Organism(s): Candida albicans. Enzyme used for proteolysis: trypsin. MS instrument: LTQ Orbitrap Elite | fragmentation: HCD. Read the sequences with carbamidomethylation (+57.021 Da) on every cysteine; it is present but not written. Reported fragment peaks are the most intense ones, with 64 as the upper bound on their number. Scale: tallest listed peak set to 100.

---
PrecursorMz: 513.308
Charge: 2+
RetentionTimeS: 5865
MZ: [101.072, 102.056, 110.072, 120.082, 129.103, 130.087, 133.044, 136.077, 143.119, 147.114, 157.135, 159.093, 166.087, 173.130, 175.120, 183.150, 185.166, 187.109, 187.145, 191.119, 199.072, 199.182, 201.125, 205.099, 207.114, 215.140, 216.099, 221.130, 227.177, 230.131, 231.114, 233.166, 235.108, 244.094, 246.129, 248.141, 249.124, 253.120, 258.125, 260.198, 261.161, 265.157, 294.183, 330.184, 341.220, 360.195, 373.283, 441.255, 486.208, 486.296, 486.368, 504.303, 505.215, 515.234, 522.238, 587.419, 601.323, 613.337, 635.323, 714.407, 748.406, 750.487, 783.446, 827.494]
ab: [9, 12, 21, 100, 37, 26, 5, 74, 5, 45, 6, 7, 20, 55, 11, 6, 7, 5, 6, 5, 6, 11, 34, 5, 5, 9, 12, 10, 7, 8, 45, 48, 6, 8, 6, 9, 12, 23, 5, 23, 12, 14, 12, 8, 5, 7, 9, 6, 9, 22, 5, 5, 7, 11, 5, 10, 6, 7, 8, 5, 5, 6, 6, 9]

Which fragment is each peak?
147.11	y1 +K
260.20	y2 +L
373.28	y3 +I
486.37	y4 +I
587.42	y5 +T
750.49	y6 +Y
129.10	y1-H2O
130.09	y1-NH3
258.13	b2-H2O
522.24	b4-H2O
635.32	b5-H2O
748.41	b6-H2O
101.07	a1
248.14	a2
504.30	parent-H2O++
120.08	imm F
136.08	imm Y

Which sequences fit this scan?
QFYTIILK
Certainty: confident
Close rivals: -
Likely interfering peptide: SILLDPLEK, charge 2, m/z 514.31; its peaks: b2 201.13, y4 486.30, y5 601.32, y6 714.41, y7 827.49